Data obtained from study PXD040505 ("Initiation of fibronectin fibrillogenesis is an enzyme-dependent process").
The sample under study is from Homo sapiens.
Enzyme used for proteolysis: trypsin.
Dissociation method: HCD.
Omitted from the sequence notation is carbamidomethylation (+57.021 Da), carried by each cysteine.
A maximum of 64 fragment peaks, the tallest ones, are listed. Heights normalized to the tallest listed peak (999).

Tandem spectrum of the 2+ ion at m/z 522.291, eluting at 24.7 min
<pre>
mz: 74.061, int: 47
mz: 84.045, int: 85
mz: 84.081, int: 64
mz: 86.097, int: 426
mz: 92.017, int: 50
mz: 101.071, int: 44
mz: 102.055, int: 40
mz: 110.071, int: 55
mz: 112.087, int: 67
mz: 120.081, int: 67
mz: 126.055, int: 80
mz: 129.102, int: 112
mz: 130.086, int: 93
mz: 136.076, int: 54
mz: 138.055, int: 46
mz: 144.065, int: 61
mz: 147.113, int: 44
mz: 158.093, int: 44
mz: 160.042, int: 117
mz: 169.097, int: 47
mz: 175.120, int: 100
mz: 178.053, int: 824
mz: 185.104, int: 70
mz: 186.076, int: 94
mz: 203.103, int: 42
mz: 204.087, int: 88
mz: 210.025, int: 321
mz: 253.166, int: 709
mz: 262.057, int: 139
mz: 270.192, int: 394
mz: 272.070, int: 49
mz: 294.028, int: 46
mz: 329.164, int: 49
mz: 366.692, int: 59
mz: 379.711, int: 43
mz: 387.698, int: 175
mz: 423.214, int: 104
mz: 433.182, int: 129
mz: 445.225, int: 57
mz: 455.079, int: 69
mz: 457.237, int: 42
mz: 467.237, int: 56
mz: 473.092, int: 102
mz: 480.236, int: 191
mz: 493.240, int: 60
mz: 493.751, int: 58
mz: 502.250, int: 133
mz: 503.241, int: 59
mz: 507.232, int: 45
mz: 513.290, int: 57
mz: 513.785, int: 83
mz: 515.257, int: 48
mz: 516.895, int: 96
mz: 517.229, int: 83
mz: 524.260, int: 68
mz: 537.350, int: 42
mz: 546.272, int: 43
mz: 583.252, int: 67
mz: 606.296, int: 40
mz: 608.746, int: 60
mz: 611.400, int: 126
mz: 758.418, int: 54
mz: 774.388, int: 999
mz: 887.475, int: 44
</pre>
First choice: IRPAVGW[Dioxidation]GR
Probability correct: 90%
Mods: dioxidation on W7 | Chemical formula: C46H74N16O12 | Theoretical neutral mass: 1042.5672 Da | Matched intensity: 42% | Backbone bonds with an ion: 4 of 8 | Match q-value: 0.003 | From protein: Lysyl oxidase homolog 3 (LOXL3, P58215) | Order taken from the database: I1-R2, P3-A4, G6-G8
Fragment annotation:
<pre>
mz: 74.061, int: 47 [unknown]
mz: 84.045, int: 85 [unknown]
mz: 84.081, int: 64 [unknown]
mz: 86.097, int: 426 [L/I immonium]
mz: 92.017, int: 50 [unknown]
mz: 101.071, int: 44 [unknown]
mz: 102.055, int: 40 [unknown]
mz: 110.071, int: 55 [unknown]
mz: 112.087, int: 67 [R-NH3 immonium]
mz: 120.081, int: 67 [unknown]
mz: 126.055, int: 80 [unknown]
mz: 129.102, int: 112 [unknown]
mz: 130.086, int: 93 [unknown]
mz: 136.076, int: 54 [unknown]
mz: 138.055, int: 46 [unknown]
mz: 144.065, int: 61 [unknown]
mz: 147.113, int: 44 [unknown]
mz: 158.093, int: 44 [y1-NH3]
mz: 160.042, int: 117 [unknown]
mz: 169.097, int: 47 [internal-PA]
mz: 175.120, int: 100 [y1]
mz: 178.053, int: 824 [unknown]
mz: 185.104, int: 70 [unknown]
mz: 186.076, int: 94 [unknown]
mz: 203.103, int: 42 [unknown]
mz: 204.087, int: 88 [unknown]
mz: 210.025, int: 321 [unknown]
mz: 253.166, int: 709 [b2-NH3]
mz: 262.057, int: 139 [unknown]
mz: 270.192, int: 394 [b2]
mz: 272.070, int: 49 [unknown]
mz: 294.028, int: 46 [unknown]
mz: 329.164, int: 49 [unknown]
mz: 366.692, int: 59 [unknown]
mz: 379.711, int: 43 [unknown]
mz: 387.698, int: 175 [y7²⁺]
mz: 423.214, int: 104 [unknown]
mz: 433.182, int: 129 [y3-NH3]
mz: 445.225, int: 57 [unknown]
mz: 455.079, int: 69 [unknown]
mz: 457.237, int: 42 [y8-NH3²⁺]
mz: 467.237, int: 56 [unknown]
mz: 473.092, int: 102 [unknown]
mz: 480.236, int: 191 [unknown]
mz: 493.240, int: 60 [unknown]
mz: 493.751, int: 58 [unknown]
mz: 502.250, int: 133 [unknown]
mz: 503.241, int: 59 [unknown]
mz: 507.232, int: 45 [y4]
mz: 513.290, int: 57 [prec-H2O²⁺]
mz: 513.785, int: 83 [unknown]
mz: 515.257, int: 48 [unknown]
mz: 516.895, int: 96 [unknown]
mz: 517.229, int: 83 [unknown]
mz: 524.260, int: 68 [unknown]
mz: 537.350, int: 42 [b5]
mz: 546.272, int: 43 [unknown]
mz: 583.252, int: 67 [unknown]
mz: 606.296, int: 40 [y5]
mz: 608.746, int: 60 [unknown]
mz: 611.400, int: 126 [unknown]
mz: 758.418, int: 54 [unknown]
mz: 774.388, int: 999 [y7]
mz: 887.475, int: 44 [unknown]
</pre>